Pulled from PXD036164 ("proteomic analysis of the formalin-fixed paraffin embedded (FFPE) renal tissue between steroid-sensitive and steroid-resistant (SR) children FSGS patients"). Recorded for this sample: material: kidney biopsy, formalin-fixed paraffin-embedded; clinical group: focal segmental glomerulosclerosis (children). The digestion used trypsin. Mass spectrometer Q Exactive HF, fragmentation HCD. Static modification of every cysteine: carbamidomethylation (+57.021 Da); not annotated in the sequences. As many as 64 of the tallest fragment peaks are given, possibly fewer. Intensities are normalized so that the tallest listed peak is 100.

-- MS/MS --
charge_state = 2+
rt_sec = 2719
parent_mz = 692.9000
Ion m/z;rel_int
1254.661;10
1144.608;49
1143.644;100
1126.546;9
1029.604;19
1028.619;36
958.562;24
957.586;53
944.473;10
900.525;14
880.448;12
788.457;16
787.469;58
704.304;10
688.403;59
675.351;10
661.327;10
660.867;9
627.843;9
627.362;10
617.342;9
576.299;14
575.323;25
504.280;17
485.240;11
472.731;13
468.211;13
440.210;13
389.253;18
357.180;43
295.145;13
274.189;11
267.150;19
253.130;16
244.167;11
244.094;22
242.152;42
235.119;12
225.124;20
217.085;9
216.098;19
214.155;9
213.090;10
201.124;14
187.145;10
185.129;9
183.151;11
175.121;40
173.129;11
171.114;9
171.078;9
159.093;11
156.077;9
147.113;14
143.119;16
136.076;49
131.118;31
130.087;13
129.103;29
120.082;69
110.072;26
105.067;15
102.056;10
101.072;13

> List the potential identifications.
1. IQDAGLVLADTLR, probability 0.99

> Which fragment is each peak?
101.072: imm Q, 143.119: GL-CO internal, 171.114: GL internal, 175.121: y1, 185.129: LA internal, 214.155: a2, 216.098: QD-CO internal, 217.085: DT internal, 225.124: b2-NH3, 242.152: b2, 244.094: QD internal, 357.180: b3, 389.253: y3, 468.211: b5-NH3, 485.240: b5, 504.280: y4, 575.323: y5, 627.362: y12-H2O++, 627.843: y12-NH3++, 688.403: y6, 787.469: y7, 957.586: y9, 1028.619: y10, 1143.644: y11, 1254.661: y12-NH3

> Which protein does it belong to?
Hydroxyacid-oxoacid transhydrogenase, mitochondrial (ADHFE1, Q8IWW8), residues 396 to 408.

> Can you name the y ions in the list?
y1, y3, y4, y5, y6, y7, y9, y10 and y11.